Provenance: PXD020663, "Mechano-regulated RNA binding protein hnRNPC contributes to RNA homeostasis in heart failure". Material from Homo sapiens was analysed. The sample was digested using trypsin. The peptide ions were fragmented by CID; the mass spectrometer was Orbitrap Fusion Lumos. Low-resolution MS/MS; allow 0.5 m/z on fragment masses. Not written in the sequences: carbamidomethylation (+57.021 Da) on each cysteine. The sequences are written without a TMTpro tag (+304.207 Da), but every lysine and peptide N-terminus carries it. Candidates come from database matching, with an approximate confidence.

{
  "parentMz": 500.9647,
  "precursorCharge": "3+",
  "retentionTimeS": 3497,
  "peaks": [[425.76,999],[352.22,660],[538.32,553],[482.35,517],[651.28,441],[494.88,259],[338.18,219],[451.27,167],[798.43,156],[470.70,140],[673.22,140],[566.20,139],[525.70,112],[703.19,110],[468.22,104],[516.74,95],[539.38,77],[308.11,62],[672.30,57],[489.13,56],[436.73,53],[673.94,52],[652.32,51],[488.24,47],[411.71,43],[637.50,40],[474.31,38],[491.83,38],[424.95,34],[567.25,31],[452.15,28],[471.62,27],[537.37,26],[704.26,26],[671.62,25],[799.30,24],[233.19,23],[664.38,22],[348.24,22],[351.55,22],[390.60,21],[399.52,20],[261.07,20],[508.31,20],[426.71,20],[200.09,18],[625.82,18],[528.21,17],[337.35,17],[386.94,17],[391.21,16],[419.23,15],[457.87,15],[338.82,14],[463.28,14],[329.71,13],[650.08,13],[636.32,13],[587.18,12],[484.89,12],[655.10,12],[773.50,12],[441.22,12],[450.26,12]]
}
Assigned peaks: 451.27 = y1, 538.32 = y2, 651.28 = y3, 798.43 = y4, 468.22 = y5^2+, 566.20 = b2, 703.19 = b3, 352.22 = b3^2+, 425.76 = b4^2+, 482.35 = b5^2+, 525.70 = b6^2+, 516.74 = b6-H2O^2+, 494.88 = precursor-H2O^3+, 452.15 = y1 13C, 539.38 = y2 13C, 567.25 = b2 13C, 652.32 = y3 13C, 704.26 = b3 13C, 799.30 = y4 13C
Top candidate: NFHFLSK
How sure: 0.99
Could also be: none
Elemental formula: C59[13C]14H111N13[15N]4O16 | Theoretical neutral mass: 1499.8746 Da | Precursor mass error: -1.5 ppm | Matched intensity: 75% | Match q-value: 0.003 | Protein match: Trans-2,3-enoyl-CoA reductase-like (TECRL, Q5HYJ1) | Protein positions: 32-38 | Taxon: Homo sapiens | Order taken from the database: N1-F2